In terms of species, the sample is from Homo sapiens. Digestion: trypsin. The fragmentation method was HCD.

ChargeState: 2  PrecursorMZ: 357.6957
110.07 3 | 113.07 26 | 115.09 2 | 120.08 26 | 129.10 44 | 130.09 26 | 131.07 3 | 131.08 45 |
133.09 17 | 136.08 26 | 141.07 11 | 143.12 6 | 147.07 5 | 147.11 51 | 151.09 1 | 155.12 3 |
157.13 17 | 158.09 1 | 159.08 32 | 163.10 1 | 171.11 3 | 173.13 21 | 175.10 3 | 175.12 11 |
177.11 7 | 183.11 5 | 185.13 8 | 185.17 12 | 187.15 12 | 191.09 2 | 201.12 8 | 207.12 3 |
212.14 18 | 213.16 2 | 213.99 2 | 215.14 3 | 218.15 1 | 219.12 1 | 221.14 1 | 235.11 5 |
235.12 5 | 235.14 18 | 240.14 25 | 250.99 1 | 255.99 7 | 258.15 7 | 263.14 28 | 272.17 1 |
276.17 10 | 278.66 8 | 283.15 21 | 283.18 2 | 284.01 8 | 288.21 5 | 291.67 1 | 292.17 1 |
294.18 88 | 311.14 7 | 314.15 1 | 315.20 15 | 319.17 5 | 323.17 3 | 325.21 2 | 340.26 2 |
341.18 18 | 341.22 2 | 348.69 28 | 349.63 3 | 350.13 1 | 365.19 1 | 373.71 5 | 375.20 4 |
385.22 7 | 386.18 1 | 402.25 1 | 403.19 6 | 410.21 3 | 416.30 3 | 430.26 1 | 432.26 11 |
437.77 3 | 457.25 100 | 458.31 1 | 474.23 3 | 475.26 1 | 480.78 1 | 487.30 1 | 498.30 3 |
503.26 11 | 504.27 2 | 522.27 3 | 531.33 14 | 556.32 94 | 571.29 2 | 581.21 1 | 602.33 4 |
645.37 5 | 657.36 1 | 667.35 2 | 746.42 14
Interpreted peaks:
147.11: y1 +K
294.18: y2 +F
457.25: y3 +Y
556.32: y4 +V
278.66: y4^2+
657.36: y5 +T
159.08: b2 +GT
258.15: b3 +V
129.10: y1-H2O
130.09: y1-NH3
276.17: y2-H2O
141.07: b2-H2O
240.14: b3-H2O
403.19: b4-H2O
131.08: a2
348.69: parent-H2O^2+
173.13: int. TV-CO
183.11: int. TV-H2O
201.12: int. TV
235.14: int. VY-CO
263.14: int. VY
283.15: int. YF-CO
311.14: int. YF
410.21: int. VYF
120.08: immonium F
136.08: immonium Y
Top hit: GTVYFK
Match probability: 98%
Molecular formula: C35H51N7O9 | Monoisotopic mass: 713.3748 Da | Cleavages seen: 5 of 5 | Neutral mass: 713.377 Da | Order taken from the database: none